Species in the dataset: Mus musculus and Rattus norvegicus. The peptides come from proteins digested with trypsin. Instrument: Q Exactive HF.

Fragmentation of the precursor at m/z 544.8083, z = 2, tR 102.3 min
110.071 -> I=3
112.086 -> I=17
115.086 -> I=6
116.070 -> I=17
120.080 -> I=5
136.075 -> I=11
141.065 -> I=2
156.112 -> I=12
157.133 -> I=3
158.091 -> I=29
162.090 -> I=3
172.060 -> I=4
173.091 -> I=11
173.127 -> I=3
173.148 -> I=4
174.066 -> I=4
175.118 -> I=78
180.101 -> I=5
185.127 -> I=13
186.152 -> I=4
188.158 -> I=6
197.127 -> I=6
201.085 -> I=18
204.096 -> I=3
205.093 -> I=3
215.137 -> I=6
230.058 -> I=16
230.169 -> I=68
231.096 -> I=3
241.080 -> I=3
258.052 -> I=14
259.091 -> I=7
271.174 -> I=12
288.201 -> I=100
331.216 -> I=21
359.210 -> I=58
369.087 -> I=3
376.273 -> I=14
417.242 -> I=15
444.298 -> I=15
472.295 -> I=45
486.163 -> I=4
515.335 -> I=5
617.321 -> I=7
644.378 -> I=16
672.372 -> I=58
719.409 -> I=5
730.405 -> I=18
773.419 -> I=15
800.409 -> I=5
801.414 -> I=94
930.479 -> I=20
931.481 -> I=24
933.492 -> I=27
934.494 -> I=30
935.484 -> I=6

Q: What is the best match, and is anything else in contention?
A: {"(tmt)-ELAEELR": 0.90}

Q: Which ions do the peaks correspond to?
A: R-NH3 immonium 112.09; internal LA-CO 157.13; y1-NH3 158.09; internal AE-CO 173.09; y1 175.12; internal LA 185.13; internal AE 201.09; tag ion 230.17; internal EE-CO 231.10; internal EE-H2O 241.08; internal EE 259.09; y2-NH3 271.17; y2 288.20; a1 331.22; b1 359.21; y3 417.24; a2 444.30; b2 472.30; a3 515.34; y5 617.32; a4 644.38; b4 672.37; y6 730.41; a5 773.42; b5 801.41

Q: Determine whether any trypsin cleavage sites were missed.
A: Zero missed sites.

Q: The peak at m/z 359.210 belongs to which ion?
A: The ion b1 gives the peak at m/z 359.210; it corresponds to the first residue (E), charge 1+.